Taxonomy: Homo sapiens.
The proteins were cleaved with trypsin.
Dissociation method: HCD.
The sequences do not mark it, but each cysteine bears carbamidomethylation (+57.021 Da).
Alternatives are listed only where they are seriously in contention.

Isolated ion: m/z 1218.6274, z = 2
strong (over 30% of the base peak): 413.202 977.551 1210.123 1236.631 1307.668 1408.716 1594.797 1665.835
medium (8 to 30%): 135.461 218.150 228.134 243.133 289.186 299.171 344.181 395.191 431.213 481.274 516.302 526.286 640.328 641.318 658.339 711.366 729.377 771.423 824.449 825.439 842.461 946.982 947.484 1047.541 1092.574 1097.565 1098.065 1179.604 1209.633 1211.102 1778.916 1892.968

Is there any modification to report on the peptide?
Yes. On the peptide: deamidation on N14.

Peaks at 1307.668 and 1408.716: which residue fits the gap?
Difference 101.048, in line with threonine (T) (residue mass 101.048).

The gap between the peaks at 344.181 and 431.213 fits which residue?
Between the peaks lies a gap of 87.032, matching serine (S), for which the residue mass is 87.032.

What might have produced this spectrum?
{"IETSINLAWTAGSN[+0.9840]NTRFGIAAK": 0.98}

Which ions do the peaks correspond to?
y2 at 218.150, int. IN at 228.134, b2 at 243.133, y3 at 289.186, int. NLA at 299.171, b3 at 344.181, b4-H2O at 413.202, b4 at 431.213, b5-H2O at 526.286, b6-H2O at 640.328, b6-NH3 at 641.318, b6 at 658.339, b7 at 771.423, b8-H2O at 824.449, b8-NH3 at 825.439, b8 at 842.461, y18++ at 946.982, y18++ isotope at 947.484, y9 at 977.551, y10 at 1092.574, y21++ at 1097.565, y21++ isotope at 1098.065, y11 at 1179.604, prec-H2O++ at 1209.633, prec-NH3++ at 1210.123, y12 at 1236.631, y13 at 1307.668, y14 at 1408.716, y15 at 1594.797, y16 at 1665.835, y17 at 1778.916, y18 at 1892.968

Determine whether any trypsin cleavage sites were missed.
Cleavage did not occur after R17; the total is 1.

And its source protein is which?
Non-selective voltage-gated ion channel VDAC3 (VDAC3, Q9Y277), residues 202 to 224.